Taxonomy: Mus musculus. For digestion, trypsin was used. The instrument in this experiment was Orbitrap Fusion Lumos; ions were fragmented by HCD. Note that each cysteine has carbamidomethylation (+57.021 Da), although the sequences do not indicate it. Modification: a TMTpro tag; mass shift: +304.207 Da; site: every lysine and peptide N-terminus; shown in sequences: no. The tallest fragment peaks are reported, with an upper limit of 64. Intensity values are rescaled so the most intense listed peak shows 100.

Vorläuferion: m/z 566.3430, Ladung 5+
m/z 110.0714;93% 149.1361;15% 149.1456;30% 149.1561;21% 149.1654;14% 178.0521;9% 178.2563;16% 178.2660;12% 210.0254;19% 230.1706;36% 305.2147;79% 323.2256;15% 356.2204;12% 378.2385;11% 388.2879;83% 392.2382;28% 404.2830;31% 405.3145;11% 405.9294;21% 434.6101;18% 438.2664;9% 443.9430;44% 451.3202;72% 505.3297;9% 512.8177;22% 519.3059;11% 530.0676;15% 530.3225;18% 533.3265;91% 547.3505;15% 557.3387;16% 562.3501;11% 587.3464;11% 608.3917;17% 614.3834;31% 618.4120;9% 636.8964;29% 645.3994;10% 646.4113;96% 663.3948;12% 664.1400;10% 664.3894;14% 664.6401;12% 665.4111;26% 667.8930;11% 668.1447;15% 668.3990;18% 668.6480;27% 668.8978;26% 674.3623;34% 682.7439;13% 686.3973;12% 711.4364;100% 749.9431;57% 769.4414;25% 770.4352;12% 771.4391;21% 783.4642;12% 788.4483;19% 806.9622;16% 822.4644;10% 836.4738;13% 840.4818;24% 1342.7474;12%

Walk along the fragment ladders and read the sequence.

Neutral mass 2826.679 Da (precursor m/z 566.3430, 5+).

For the y series, read from the C-terminus and start from water plus a proton (19.018):
y1 451.3202: +432.3024 = K(+304.21)
y2 614.3834: +163.0632 = Y
y3 711.4364: +97.0530 = P
y4 840.4818: +129.0454 = E
Gap between the last y ion and the whole peptide (MH+): 1987.20 = a gap, not read here

Reading the b ions from the N-terminus, with a proton (1.007) as the start:
b1 404.2830: +403.2757 = V with the terminal +304.21
b2 533.3265: +129.0435 = E
b3 646.4113: +113.0848 = L/I
b4 783.4642: +137.0529 = H

Between the cleavages of b 783.4642 and y 840.4818, by the precursor mass: 1204.75 = a gap, not read here

Together the steps give VELH<1204.75>EPYK, with each open stretch written as its mass. L stands for leucine or isoleucine, which have the same mass.

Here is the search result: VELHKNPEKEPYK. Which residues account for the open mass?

Gap 1204.75 -> K(tmtpro)NPEK(tmtpro) (1204.743)
Whole peptide: calculated 2826.675 Da, measured 2826.679.

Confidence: very strong
Interpreted peaks: 110.0714 = imm. H, 305.2147 = tag ion, 356.2204 = y3++, 392.2382 = b4++, 404.2830 = b1, 405.9294 = b5+++, 443.9430 = b6+++, 451.3202 = y1, 505.3297 = a2, 519.3059 = b8+++, 533.3265 = b2, 547.3505 = internal KN, 562.3501 = internal EK, 608.3917 = b5++, 614.3834 = y2, 618.4120 = a3, 636.8964 = y5++, 646.4113 = b3, 665.4111 = b6++, 711.4364 = y3, 749.9431 = y7++, 783.4642 = b4, 788.4483 = internal PEKE, 806.9622 = y8++, 822.4644 = y4-H2O, 840.4818 = y4